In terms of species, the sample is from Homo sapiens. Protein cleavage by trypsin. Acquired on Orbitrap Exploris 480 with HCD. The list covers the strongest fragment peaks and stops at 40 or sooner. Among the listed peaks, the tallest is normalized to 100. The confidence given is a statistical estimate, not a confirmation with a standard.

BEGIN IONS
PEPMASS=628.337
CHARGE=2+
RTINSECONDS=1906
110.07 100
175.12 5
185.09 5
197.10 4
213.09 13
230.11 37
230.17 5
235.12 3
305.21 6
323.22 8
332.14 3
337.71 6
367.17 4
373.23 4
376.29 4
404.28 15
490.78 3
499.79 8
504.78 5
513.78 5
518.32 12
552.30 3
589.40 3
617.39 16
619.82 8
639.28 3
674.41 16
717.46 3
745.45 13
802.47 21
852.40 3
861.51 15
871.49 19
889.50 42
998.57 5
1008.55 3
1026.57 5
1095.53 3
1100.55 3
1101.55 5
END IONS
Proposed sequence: (+304.21)-VNVGAGSHPN
Match confidence: high
PTMs: a TMTpro tag on the N-terminus; Formula: C47[13C]7H87N15[15N]2O17; Theoretical neutral mass: 1254.6641 Da; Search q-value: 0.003; Protein match: Filamin-A (FLNA, P21333); Protein positions: 761-770; Organism: Homo sapiens; Termini: one end was not made by the enzyme
Peak annotations: immonium H at 110.07; b7 at 889.50; y2 at 230.11; b6 at 802.47; b7-H2O at 871.49; b3 at 617.39; b4 at 674.41; a7 at 861.51; b1 at 404.28; b5 at 745.45; y2-NH3 at 213.09; b2 at 518.32; precursor-NH3++ at 619.82; whole tag at 305.21; b8 at 1026.57; b8++ at 513.78; a8 at 998.57; b8-H2O++ at 504.78; y3 at 367.17; a1 at 376.29; int. HP at 235.12; a5 at 717.46; b8-H2O at 1008.55; y9 at 852.40; y7 at 639.28; a3 at 589.40